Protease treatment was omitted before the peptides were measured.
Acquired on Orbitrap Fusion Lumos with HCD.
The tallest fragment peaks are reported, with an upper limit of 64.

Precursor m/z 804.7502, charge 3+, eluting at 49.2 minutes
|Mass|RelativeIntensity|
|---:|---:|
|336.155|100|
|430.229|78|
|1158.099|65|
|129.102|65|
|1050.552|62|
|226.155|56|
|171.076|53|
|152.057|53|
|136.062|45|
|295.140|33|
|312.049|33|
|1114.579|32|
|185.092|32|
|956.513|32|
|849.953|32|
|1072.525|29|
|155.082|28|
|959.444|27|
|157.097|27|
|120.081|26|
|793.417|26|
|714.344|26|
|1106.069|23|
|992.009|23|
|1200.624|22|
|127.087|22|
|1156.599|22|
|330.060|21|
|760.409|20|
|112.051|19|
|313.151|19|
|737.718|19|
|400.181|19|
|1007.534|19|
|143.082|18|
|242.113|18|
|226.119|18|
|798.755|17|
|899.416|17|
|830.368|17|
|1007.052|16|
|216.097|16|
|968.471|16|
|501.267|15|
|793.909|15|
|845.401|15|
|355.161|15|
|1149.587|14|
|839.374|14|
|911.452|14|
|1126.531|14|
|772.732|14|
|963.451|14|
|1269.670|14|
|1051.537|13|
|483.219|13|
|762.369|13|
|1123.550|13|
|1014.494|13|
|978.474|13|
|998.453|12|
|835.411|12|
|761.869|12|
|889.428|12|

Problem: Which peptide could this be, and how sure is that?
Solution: PSQSTNVLGEAKKLNESQAPKAD
Posterior probability: 0.99

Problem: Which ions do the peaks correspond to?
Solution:
a2	157.097
b2	185.092
int. SQ	216.097
int. PK	226.155
b3-H2O	295.140
b3	313.151
b4	400.181
y4	430.229
b5-H2O	483.219
y5	501.267
b7	714.344
y15 2+	793.417
precursor-H2O 3+	798.755
y8	845.401
y16 2+	849.953
y18 2+	956.513
y9	959.444
b19 2+	992.009
y20 2+	1050.552
y10	1072.525
y21-NH3 2+	1106.069
y21 2+	1114.579
y22-NH3 2+	1149.587
y22 2+	1158.099
y11	1200.624

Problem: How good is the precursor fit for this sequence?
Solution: The expected m/z is 804.7504, making the error -0.2 ppm.